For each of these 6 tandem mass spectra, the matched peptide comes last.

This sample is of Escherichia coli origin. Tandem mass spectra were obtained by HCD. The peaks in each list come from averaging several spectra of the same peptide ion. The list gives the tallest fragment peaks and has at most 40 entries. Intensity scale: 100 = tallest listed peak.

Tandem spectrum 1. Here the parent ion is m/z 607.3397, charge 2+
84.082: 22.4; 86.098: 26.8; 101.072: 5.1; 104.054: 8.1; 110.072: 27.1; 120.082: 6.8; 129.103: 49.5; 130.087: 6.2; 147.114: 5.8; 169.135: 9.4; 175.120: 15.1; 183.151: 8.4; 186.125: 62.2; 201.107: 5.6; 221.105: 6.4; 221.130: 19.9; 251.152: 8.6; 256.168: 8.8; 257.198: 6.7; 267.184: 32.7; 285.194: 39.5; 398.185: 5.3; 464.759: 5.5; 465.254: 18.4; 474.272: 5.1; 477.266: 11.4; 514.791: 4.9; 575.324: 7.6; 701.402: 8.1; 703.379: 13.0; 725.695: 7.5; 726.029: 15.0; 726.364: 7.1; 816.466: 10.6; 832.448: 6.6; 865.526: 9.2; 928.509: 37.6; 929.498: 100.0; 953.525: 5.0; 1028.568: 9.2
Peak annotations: 84.082 is Imm-K-NH3, 86.098 is Imm-L/I, 104.054 is Imm-M, 175.120 is y1+, 186.125 is b2+, 257.198 is a3+, 267.184 is b3-H2O+, 285.194 is b3+, 465.254 is y8++, 474.272 is y4+, 514.791 is y9++, 701.402 is y6+, 832.448 is y7+, 929.498 is y8+, 1028.568 is y9+
Sequences that fit:
1. GKVPMNIVAQ(+0.98)R [0.98]
Protein's organism: Escherichia coli

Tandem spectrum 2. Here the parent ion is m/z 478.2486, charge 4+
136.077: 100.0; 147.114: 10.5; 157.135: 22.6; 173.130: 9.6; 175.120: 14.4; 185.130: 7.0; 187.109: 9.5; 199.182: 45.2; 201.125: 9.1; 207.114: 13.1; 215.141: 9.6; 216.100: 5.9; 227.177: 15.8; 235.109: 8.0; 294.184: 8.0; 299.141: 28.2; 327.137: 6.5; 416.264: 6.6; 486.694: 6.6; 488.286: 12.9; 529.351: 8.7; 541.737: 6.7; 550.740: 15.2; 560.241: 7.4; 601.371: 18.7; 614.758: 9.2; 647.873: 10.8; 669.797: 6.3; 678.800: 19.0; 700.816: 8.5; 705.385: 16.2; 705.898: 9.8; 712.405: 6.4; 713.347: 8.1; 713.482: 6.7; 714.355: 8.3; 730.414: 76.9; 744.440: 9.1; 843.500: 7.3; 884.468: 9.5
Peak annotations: 175.120 is y1+, 216.100 is b2+, 647.873 is y11++, 705.385 is y12++, 705.898 is y12++ M+1
Sequences that fit:
1. SQADVDTAHRLAEDILR [0.90]
Protein's organism: Escherichia coli

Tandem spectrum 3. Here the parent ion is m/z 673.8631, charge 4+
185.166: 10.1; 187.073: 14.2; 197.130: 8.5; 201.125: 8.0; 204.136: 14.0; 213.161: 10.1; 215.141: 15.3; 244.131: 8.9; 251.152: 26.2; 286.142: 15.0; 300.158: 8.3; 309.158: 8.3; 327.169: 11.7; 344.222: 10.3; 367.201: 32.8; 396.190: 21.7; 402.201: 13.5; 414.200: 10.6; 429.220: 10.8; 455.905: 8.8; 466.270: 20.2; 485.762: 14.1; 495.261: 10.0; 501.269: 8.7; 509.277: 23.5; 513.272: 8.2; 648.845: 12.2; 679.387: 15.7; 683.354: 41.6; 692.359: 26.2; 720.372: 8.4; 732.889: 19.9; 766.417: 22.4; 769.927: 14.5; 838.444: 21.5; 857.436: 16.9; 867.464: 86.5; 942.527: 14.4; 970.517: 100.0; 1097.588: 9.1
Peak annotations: 185.166 is internal VL-CO, 187.073 is internal DA, 197.130 is internal IT-H2O, 204.136 is y2+, 213.161 is internal VL, 215.141 is internal IT, 251.152 is b2+, 300.158 is internal DAI, 309.158 is internal PTQ-H2O, 327.169 is internal PTQ, 344.222 is internal LT(+15.99)I, 367.201 is y3+, 402.201 is internal TSNV, 414.200 is internal PTQS, 429.220 is b7++, 466.270 is y4+, 485.762 is b8++, 513.272 is internal PTQSV, 648.845 is b11++, 679.387 is y6+, 683.354 is b12-H2O++, 692.359 is b12++, 732.889 is b13-H2O++, 766.417 is y7+, 857.436 is b7+, 867.464 is y8+, 942.527 is a8+, 970.517 is b8+, 1097.588 is y10+
Sequences that fit:
1. LHTYRDAIPTQSVLT(+15.99)ITSNVVYGK [0.99]
Protein's organism: Escherichia coli

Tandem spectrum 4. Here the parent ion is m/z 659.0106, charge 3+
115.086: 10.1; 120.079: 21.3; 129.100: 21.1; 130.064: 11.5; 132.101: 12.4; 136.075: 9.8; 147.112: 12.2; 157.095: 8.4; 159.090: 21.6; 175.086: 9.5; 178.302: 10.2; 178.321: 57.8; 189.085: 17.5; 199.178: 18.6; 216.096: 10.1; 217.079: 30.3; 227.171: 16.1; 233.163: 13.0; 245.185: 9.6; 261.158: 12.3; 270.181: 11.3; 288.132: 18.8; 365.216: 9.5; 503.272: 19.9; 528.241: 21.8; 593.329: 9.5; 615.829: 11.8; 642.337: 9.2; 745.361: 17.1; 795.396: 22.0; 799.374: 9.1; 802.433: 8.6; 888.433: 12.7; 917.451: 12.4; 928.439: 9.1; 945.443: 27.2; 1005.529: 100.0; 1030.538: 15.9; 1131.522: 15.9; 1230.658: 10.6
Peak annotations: 120.079 is Imm-F, 129.100 is y1-H2O+, 147.112 is y1+, 159.090 is Imm-W, 189.085 is a2+, 216.096 is internal SQ, 217.079 is b2+, 233.163 is internal IF-CO, 261.158 is internal IF, 365.216 is y3+, 503.272 is y8++, 528.241 is b5-NH3+, 593.329 is y5+, 615.829 is y10++, 745.361 is b7+, 795.396 is y6+, 1005.529 is y8+, 1230.658 is y10+
Sequences that fit:
1. SELSQLSPQPLW(+15.99)DIFAK [0.90]
Protein's organism: Escherichia coli

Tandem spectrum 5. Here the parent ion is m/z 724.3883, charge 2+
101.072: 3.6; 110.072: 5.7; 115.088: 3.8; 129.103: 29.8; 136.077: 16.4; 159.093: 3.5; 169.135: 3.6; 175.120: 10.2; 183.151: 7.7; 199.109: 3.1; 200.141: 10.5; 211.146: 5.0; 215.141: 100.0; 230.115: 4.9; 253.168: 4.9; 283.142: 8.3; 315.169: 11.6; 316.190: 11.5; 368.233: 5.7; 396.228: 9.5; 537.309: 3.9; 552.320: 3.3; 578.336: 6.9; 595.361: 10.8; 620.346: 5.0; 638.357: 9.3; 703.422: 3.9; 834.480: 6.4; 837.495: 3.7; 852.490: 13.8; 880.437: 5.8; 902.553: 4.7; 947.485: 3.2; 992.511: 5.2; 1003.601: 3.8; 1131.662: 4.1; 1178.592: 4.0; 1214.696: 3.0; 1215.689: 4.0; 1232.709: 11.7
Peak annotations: 136.077 is Imm-Y, 159.093 is Imm-W, 175.120 is y1+, 253.168 is b2-NH3+, 992.511 is y8+, 1178.592 is y9+
Sequences that fit:
1. LRWPVSEEIYR [0.90]
Protein's organism: Escherichia coli

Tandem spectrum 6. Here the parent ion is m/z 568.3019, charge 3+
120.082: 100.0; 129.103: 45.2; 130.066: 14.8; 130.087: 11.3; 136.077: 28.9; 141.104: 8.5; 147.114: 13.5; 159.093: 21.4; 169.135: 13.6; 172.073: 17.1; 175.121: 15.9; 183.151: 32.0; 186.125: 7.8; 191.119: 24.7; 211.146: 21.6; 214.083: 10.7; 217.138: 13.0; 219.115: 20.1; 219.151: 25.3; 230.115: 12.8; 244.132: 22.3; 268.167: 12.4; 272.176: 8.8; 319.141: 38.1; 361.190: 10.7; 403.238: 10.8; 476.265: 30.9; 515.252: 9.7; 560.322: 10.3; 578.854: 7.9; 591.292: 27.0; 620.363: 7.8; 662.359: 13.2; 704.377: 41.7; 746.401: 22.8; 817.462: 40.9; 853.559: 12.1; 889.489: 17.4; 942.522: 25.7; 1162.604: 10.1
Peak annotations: 136.077 is Imm-Y, 159.093 is Imm-W, 175.121 is y1+, 214.083 is b3-H2O+, 560.322 is y5+, 746.401 is y6+, 942.522 is y8+, 1162.604 is y10+
Sequences that fit:
1. GSSVPIGYPVWNTGLR [0.90]
Protein's organism: Escherichia coli